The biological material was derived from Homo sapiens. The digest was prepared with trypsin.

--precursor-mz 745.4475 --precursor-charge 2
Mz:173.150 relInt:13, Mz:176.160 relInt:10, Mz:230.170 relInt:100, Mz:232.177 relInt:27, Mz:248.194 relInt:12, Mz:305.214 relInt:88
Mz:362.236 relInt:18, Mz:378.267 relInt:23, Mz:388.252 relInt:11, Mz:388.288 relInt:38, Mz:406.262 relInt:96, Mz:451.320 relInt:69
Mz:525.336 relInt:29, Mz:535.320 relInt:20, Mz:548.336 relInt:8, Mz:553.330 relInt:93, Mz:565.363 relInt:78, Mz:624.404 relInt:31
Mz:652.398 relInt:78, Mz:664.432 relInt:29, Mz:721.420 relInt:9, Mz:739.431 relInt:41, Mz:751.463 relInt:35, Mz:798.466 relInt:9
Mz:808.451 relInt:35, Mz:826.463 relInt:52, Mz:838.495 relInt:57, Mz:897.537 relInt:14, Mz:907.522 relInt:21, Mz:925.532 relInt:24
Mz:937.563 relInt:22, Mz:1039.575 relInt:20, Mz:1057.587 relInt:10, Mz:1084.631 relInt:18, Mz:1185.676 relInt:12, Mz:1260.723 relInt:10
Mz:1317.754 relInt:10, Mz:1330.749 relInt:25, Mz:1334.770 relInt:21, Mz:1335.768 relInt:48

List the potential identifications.
#1 (+304.21)-TFVSSVNK(+304.21)	0.99

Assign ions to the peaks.
406.262 is b1; 553.330 is b2; 305.214 is tag ion; 565.363 is y2; 652.398 is b3; 451.320 is y1; 838.495 is y5; 826.463 is b5; 739.431 is b4; 751.463 is y4; 808.451 is b5-H2O; 624.404 is a3; 664.432 is y3; 525.336 is a2; 925.532 is b6; 378.267 is a1; 937.563 is y6; 907.522 is b6-H2O; 535.320 is b2-H2O; 1039.575 is b7; 1084.631 is y7; 897.537 is a6; 721.420 is b4-H2O; 798.466 is a5; 548.336 is y2-NH3

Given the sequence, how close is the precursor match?
A theoretical m/z of 745.4471 puts the error at +0.5 ppm.

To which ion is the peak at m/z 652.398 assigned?
m/z 652.398, ion b3, the first 3 residues (TFV), charge 1+.

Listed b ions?
b1, b2, b3, b4, b5, b6 and b7.